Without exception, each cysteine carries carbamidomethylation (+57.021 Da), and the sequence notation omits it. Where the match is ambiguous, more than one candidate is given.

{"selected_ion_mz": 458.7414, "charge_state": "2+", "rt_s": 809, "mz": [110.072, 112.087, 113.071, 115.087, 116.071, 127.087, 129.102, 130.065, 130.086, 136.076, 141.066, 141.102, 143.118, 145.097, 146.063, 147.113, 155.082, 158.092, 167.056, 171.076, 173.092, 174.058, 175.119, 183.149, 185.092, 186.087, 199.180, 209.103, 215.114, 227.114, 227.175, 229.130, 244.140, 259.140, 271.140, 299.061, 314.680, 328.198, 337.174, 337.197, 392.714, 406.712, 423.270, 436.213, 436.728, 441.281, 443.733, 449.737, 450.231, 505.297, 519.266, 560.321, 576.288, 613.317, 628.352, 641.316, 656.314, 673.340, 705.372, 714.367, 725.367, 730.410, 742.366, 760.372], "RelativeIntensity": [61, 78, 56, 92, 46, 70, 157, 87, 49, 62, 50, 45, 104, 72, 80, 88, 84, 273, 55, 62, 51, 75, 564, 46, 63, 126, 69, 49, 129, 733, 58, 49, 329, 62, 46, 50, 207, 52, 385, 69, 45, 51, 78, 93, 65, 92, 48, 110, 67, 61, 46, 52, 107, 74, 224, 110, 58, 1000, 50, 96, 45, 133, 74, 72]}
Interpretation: SRPGGWTR
Estimated probability: 0.99
Modified residues: none
Monoisotopic mass: 915.4675 Da
Explained intensity: 57%
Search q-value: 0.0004
Protein: Uncharacterized conserved protein (A0A0F7SSX2)
Measured neutral mass: 915.468 Da
Stretches of unproven order: S1-R2, G5-W6
Ion assignments:
R-NH3 immonium: 112.087
internal PG-CO: 127.087
internal PG: 155.082
y1-NH3: 158.092
y1: 175.119
b2-NH3: 227.114
b2: 244.140
y2-NH3: 259.140
y6++: 337.174
y7-NH3++: 406.712
prec-H2O++: 449.737
prec-NH3++: 450.231
y4: 519.266
y5: 576.288
a6: 613.317
b6: 641.316
y6-NH3: 656.314
y6: 673.340
a7: 714.367
b7: 742.366

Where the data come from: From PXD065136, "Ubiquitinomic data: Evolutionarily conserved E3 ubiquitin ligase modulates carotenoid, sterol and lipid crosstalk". Sample: Phaffia rhodozyma. Recorded for this sample: strain: CBS 6938; material: cells; time: 12 h culture; extract: K-ε-GG ubiquitin remnant peptide enrichment. Proteolysis was carried out with trypsin. Fragmentation was carried out by HCD, with Q Exactive HF-X as the instrument.